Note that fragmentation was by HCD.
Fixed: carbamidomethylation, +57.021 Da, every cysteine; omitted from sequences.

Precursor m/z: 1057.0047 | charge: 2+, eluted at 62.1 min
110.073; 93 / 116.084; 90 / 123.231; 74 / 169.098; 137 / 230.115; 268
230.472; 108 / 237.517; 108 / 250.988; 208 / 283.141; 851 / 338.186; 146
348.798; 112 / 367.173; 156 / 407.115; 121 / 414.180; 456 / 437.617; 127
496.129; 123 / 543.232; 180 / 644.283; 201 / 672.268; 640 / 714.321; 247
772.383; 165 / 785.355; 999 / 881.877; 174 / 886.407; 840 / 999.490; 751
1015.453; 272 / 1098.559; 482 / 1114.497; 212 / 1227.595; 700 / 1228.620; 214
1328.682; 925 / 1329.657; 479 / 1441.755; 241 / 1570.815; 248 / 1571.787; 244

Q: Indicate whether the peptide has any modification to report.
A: No.

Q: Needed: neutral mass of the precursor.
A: Using (m/z − 1.00728) × 2, the mass is 2111.995 Da.

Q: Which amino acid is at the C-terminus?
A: Asparagine, written N.

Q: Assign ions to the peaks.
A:
110.07  imm. H
169.10  b2+
230.12  y2+
283.14  b3+
367.17  y3+
414.18  b4+
543.23  b5+
672.27  b6+
714.32  y6+
785.36  b7+
886.41  b8+
999.49  y9+
1015.45  b9+
1098.56  y10+
1114.50  b10+
1227.60  b11+
1441.76  y13+

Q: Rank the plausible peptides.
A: PANMEELTEVITAAEFHPN, firm, 99%

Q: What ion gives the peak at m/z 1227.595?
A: m/z 1227.595 is labelled b11+, which refers to the first 11 residues (PANMEELTEVI), charge 1+.